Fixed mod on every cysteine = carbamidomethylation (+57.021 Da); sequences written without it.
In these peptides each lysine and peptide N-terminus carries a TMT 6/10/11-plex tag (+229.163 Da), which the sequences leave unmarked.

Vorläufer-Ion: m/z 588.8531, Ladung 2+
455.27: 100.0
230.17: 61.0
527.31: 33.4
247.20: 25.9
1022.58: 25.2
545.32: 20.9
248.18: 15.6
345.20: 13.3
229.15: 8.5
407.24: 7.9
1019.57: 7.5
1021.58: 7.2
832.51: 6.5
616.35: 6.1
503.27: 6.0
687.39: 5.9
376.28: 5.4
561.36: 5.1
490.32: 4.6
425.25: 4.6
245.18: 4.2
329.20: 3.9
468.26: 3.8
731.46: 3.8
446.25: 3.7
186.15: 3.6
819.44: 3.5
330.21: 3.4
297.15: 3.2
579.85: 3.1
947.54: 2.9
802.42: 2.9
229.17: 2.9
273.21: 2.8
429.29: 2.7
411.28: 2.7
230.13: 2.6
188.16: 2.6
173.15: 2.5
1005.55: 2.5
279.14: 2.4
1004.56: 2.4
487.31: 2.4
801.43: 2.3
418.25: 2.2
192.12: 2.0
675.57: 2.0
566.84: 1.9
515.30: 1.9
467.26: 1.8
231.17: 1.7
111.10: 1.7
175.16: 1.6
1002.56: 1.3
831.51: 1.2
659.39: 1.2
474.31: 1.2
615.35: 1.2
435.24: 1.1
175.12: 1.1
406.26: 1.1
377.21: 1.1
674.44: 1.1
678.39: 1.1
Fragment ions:
376.28,y1 +K
490.32,y2 +N
561.36,y3 +A
674.44,y4 +L
731.46,y5 +G
832.51,y6 +T
345.20,b1 +D
446.25,b2 +T
503.27,b3 +G
616.35,b4 +L
687.39,b5 +A
801.43,b6 +N
418.25,a2
659.39,a5
579.85,p-H2O 2+
230.17,cleaved tag
Top candidate: DTGLANK - 90%
Mods: only the fixed ones; Backbone bonds with an ion: 6 of 6; From protein: Photosystem II extrinsic protein O (psbO, P11472); Precursor neutral mass: 1175.692 Da

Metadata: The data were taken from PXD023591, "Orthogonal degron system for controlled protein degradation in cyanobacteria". Sample organism: Synechococcus elongatus PCC 7942 = FACHB-805. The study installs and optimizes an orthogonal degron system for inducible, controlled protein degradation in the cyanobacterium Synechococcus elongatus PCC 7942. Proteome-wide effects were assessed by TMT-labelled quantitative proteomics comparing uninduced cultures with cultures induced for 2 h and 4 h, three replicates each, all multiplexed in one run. Conditions of this sample: strain: PCC 7942; method: TMT labelling, nanoLC-MS/MS Q Exactive HF-X, HCD DDA; mixed conditions: uninduced, 2 h induced, 4 h induced degron system (3 replicates each). The enzyme used for digestion was trypsin.